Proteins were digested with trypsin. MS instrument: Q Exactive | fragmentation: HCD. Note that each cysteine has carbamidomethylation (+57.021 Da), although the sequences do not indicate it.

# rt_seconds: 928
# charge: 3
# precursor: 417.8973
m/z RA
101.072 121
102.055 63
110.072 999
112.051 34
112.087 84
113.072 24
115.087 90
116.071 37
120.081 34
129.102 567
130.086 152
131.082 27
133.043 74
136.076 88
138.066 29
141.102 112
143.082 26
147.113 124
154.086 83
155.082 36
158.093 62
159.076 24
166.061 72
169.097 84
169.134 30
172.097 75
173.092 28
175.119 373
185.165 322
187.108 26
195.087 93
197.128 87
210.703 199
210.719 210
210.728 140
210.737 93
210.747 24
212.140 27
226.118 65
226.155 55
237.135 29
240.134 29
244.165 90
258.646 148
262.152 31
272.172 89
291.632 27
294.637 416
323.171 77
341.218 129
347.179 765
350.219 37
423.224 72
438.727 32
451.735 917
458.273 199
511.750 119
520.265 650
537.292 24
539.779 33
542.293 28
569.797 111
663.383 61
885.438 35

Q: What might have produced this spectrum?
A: LVHGACRPVSR
Estimated probability: 99%
Competing matches: none in contention

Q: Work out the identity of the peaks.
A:
ion	m/z
H immonium	110.072
R-NH3 immonium	112.087
C(cam) immonium	133.043
y1-NH3	158.093
int(VS-H2O)	169.097
int(PV-CO)	169.134
y1	175.119
a2	185.165
int(VS)	187.108
int(HG)	195.087
int(PV)	197.128
int(VH)	237.135
y2	262.152
y9(3+)	347.179
b3	350.219
y7(2+)	423.224
y8(2+)	451.735
y4	458.273
y9-NH3(2+)	511.750
y9(2+)	520.265
y10(2+)	569.797
y8-NH3	885.438